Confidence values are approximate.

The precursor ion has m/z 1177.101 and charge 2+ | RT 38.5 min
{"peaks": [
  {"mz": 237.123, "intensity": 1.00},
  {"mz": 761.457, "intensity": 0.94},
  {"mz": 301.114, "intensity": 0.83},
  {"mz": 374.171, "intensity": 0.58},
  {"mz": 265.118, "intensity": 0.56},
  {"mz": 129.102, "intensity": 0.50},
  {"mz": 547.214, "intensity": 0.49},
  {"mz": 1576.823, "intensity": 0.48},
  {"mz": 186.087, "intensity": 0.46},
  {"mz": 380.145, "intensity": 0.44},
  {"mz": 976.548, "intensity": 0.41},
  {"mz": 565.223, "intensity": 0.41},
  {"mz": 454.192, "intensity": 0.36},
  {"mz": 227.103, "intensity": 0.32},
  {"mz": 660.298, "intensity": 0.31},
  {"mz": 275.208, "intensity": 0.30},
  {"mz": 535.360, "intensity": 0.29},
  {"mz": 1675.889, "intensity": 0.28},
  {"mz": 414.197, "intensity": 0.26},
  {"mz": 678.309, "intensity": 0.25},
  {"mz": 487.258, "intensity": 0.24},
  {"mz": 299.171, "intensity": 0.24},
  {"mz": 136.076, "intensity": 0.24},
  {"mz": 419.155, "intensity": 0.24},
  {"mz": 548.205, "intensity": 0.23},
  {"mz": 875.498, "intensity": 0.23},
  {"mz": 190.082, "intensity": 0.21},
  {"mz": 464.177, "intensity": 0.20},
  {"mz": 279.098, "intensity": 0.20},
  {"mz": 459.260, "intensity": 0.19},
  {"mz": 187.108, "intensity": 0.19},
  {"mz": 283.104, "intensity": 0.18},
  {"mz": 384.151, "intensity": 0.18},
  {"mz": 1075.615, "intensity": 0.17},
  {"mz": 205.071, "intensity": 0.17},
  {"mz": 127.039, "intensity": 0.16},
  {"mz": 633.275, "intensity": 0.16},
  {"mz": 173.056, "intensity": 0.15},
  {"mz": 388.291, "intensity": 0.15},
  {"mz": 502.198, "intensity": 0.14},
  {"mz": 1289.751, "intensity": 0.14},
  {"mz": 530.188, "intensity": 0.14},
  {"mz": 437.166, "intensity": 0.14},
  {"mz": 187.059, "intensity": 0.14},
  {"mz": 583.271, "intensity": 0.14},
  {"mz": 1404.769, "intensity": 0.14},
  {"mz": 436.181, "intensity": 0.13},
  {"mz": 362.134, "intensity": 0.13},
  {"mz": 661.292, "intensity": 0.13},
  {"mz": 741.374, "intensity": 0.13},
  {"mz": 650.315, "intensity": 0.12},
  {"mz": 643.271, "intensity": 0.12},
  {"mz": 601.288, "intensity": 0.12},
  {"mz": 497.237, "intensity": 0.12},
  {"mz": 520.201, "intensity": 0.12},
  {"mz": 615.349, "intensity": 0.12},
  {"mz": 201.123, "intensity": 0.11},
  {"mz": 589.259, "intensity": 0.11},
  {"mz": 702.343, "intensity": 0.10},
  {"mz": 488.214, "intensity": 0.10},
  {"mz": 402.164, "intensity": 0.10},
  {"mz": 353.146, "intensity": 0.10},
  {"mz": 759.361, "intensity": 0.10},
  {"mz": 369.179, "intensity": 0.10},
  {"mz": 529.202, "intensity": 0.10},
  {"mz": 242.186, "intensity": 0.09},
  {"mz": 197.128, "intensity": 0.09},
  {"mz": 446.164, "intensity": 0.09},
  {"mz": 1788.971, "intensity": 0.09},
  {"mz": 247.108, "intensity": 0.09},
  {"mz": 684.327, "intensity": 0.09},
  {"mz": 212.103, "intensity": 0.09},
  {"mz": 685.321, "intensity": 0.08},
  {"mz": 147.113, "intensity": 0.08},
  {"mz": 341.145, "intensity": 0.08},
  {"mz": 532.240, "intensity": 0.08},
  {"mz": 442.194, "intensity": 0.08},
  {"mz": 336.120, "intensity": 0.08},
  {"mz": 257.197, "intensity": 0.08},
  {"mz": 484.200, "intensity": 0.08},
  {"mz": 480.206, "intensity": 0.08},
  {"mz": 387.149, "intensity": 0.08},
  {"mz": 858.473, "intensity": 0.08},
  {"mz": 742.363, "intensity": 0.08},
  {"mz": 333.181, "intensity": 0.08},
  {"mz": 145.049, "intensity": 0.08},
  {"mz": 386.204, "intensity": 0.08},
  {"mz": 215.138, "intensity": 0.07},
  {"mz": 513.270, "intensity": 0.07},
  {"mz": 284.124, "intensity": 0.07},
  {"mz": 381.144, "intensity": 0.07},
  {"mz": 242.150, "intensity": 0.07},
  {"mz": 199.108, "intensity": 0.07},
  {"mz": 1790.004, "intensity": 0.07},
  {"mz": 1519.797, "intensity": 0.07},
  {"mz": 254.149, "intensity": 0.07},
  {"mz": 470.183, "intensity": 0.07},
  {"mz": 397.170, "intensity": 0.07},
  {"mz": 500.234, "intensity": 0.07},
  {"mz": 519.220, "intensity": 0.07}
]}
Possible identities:
#1 TYDGQIVGDDLTVTNPEFIKK | high
Elemental formula: C105H165N25O36
Matched intensity: 71%
Cleavages seen: 17 of 20
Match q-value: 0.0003
Annotated peaks: 147.113 [y1 +K] | 275.208 [y2 +K] | 388.291 [y3 +I] | 535.360 [y4 +F] | 761.457 [y6 +PE] | 875.498 [y7 +N] | 976.548 [y8 +T] | 1075.615 [y9 +V] | 1289.751 [y11 +LT] | 1404.769 [y12 +D] | 1519.797 [y13 +D] | 1576.823 [y14 +G] | 1675.889 [y15 +V] | 1788.971 [y16 +I] | 265.118 [b2 +TY] | 380.145 [b3 +D] | 437.166 [b4 +G] | 565.223 [b5 +Q] | 678.309 [b6 +I] | 129.102 [y1-H2O] | 257.197 [y2-H2O] | 858.473 [y7-NH3] | 247.108 [b2-H2O] | 362.134 [b3-H2O] | 419.155 [b4-H2O] | 547.214 [b5-H2O] | 660.298 [b6-H2O] | 759.361 [b7-H2O] | 237.123 [a2] | 650.315 [a6] | 173.056 [internal DG] | 186.087 [internal GQ] | 197.128 [internal LT-H2O] | 199.108 [internal PE-CO] | 201.123 [internal TV] | 212.103 [internal NP] | 215.138 [internal LT] | 227.103 [internal PE] | 242.150 [internal QI] | 242.186 [internal IK] | 279.098 [internal YD] | 299.171 [internal GQI] | 301.114 [internal DGQ] | 336.120 [internal YDG] | 341.145 [internal NPE] | 374.171 [internal PEF] | 387.149 [internal VGDD] | 414.197 [internal DGQI] | 442.194 [internal TNPE] | 464.177 [internal YDGQ] | 487.258 [internal PEFI] | 488.214 [internal NPEF] | 615.349 [internal PEFIK] | 136.076 [imm. Y]

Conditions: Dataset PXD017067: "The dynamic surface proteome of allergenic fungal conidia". Recorded for this sample: organism: Alternaria alternata; material: resting conidia. The digest was prepared with trypsin. Spectrometer: Q Exactive.